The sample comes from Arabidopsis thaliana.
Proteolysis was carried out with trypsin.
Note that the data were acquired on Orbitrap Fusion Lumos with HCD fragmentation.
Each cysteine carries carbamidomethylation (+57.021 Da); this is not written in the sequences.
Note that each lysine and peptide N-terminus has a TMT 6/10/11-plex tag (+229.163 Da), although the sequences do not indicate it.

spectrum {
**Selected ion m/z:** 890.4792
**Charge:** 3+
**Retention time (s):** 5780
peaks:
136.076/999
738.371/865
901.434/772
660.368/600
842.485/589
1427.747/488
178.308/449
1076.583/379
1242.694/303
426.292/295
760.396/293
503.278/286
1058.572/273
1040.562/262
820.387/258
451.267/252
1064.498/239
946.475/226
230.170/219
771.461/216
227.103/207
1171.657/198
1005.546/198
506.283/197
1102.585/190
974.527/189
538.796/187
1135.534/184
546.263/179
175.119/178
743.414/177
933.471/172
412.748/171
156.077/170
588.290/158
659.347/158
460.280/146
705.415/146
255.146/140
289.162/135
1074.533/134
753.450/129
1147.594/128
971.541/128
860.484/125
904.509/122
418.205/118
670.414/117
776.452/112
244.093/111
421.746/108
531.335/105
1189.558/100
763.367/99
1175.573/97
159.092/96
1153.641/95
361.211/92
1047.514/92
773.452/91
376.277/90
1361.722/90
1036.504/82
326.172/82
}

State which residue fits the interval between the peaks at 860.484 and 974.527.
gap=114.043; residue=asparagine (N); residue mass=114.043

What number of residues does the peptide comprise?
A total of 23 residues.

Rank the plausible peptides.
1. PVPFTAESLAPEVQNSIPSSLTR: very likely

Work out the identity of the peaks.
175.119 is y1 | 230.170 is cleaved tag | 326.172 is internal PEV | 426.292 is b2 | 660.368 is y6 | 670.414 is b4 | 753.450 is b5-H2O | 771.461 is b5 | 773.452 is y7 | 860.484 is y8 | 971.541 is b7 | 974.527 is y9 | 1040.562 is b8-H2O | 1058.572 is b8 | 1102.585 is y10 | 1153.641 is b9-H2O | 1171.657 is b9 | 1242.694 is b10 | 1427.747 is y13

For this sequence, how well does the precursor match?
The theoretical value, m/z 890.4831, yields a relative error of -4.4 ppm.

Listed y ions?
y1, y6, y7, y8, y9, y10 and y13.